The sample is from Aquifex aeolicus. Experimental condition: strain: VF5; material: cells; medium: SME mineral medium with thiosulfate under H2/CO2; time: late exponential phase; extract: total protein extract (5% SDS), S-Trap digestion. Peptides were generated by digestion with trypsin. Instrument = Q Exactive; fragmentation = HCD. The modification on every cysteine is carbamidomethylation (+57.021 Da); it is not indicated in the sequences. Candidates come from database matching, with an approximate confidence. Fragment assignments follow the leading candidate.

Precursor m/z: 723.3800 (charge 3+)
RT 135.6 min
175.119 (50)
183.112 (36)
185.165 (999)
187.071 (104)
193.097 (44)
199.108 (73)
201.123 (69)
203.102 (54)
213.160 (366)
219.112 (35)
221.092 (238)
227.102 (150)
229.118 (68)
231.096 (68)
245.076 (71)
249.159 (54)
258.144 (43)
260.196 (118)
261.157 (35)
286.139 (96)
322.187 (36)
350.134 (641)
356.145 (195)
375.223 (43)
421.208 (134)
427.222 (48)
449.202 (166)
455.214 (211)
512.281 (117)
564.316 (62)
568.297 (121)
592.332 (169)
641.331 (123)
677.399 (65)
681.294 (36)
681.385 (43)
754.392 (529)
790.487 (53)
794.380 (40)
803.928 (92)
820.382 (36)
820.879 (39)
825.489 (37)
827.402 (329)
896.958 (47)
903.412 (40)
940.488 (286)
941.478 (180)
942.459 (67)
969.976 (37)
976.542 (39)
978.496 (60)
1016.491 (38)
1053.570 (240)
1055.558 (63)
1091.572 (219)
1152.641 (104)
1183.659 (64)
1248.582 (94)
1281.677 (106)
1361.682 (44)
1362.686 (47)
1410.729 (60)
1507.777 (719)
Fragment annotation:
- a2, 185.165
- GE internal, 187.071
- YG-CO internal, 193.097
- PE-CO internal, 199.108
- EV-CO internal, 201.123
- b2, 213.160
- YG internal, 221.092
- PE internal, 227.102
- EV internal, 229.118
- y2, 260.196
- GEV internal, 286.139
- YGE internal, 350.134
- PEE internal, 356.145
- y3, 375.223
- YGEV internal, 449.202
- EVPE internal, 455.214
- y4, 512.281
- PEEVI internal, 568.297
- y5, 641.331
- PEEVII internal, 681.385
- y12++, 754.392
- y13++, 803.928
- y6, 827.402
- y15++, 896.958
- y7, 940.488
- y16-NH3++, 969.976
- y16++, 978.496
- b9, 1016.491
- y8, 1053.570
- y9, 1152.641
- y10, 1281.677
- y11, 1410.729
- y12, 1507.777
Proposed sequence: VIYGEVPEEVIIWEHDLK, near certain
Formula: C102H154N22O30
Precursor error: -0.9 ppm
Explained intensity: 76%
Cleavages seen: 14 of 17
Organism: Aquifex aeolicus
Measured neutral mass: 2167.118 Da
Order not fixed by the main ion series: V1-I2, G4-E5, L17-K18